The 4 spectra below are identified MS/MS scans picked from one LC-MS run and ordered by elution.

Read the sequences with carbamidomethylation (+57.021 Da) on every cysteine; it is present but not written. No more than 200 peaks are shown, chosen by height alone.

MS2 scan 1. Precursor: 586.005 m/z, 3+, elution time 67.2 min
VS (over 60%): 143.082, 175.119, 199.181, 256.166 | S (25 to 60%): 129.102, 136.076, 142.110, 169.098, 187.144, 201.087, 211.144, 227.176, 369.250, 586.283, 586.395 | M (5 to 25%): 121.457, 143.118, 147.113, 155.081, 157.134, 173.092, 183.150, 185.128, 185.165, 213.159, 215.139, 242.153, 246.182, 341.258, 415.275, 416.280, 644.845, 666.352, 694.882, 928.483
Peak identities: 143.08: b2+ | 175.12: y1+ | 256.17: b3+ | 369.25: b4+ | 644.85: y11++ | 928.48: y8-NH3+
ID: AALLVLTESGRELVER
Assignment confidence: 90%
Alternative assignments: -
Theoretical neutral mass: 1754.9890 Da | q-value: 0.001

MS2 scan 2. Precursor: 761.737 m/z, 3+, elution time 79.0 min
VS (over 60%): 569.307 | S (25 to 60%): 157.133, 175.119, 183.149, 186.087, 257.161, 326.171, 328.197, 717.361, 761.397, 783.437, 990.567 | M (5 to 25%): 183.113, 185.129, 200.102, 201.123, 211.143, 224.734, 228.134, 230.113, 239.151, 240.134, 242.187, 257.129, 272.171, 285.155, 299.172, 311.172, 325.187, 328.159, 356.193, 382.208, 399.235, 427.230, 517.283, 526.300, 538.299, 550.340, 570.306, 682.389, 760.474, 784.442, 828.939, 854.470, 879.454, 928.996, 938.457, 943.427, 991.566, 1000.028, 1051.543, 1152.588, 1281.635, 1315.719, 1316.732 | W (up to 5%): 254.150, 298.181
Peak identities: 175.12: y1+ | 186.09: b3+ | 228.13: internal AGV | 230.11: internal TGA | 257.16: a4+ | 285.16: b4+ | 299.17: internal AGVA | 328.20: a5+ | 356.19: b5+ | 399.24: a6+ | 427.23: b6+ | 517.28: y4+ | 526.30: b7+ | 717.36: y6+ | 828.94: y16++ | 879.45: y17++ | 929.00: y18++ | 943.43: y8-NH3+ | 1000.03: y20++
ID: GAGVAAVTGALGALTLQDAEGRER
Assignment confidence: 90%
Alternative assignments: -
Theoretical neutral mass: 2282.1979 Da | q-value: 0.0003

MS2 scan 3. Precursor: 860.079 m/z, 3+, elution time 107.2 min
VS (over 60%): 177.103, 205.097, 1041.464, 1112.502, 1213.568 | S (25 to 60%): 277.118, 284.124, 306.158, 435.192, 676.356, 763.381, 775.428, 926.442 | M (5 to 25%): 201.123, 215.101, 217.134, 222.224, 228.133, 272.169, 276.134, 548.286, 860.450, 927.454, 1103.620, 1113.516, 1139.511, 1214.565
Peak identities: 277.12: internal FE | 306.16: y2+ | 435.19: b4+ | 548.29: y4+ | 676.36: y5+ | 763.38: y6+ | 926.44: y7+ | 1041.46: y8+ | 1112.50: y9+ | 1139.51: b11+ | 1213.57: y10+ | 1214.57: y10+ 13C
ID: SAFEVGQGYEALLTADYSQIEMR
Assignment confidence: 85%
Alternative assignments: SAFQVGEGYEALLTADYSQIEMR (5%)
The evidence is split between these peptides.
Theoretical neutral mass: 2577.2057 Da | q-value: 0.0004

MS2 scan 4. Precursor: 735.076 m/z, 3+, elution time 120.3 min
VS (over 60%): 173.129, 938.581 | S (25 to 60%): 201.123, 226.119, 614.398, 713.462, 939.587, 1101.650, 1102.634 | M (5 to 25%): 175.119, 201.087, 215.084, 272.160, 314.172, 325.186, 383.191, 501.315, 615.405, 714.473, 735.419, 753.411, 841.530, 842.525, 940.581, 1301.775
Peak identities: 173.13: a2+ | 175.12: y1+ | 201.09: internal AE | 201.12: b2+ | 226.12: internal PQ | 272.16: b3+ | 314.17: internal IAE | 325.19: internal PQV | 383.19: b4-H2O+ | 501.32: y4+ | 614.40: y5+ | 615.41: y5+ 13C | 713.46: y6+ | 753.41: b8-H2O+ | 841.53: y7+ | 938.58: y8+ | 939.59: y8+ 13C | 1101.65: y9+ | 1301.78: y11+
ID: SIAELASVMTVYPQVLINVR
Assignment confidence: 99%
Alternative assignments: -
Theoretical neutral mass: 2202.2082 Da | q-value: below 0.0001

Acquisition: The sample analysed here came from Microbacterium sp. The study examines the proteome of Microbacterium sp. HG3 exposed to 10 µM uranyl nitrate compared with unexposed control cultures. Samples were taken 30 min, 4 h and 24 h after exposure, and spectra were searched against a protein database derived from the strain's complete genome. Proteolysis: trypsin. The spectra were recorded on Q Exactive HF.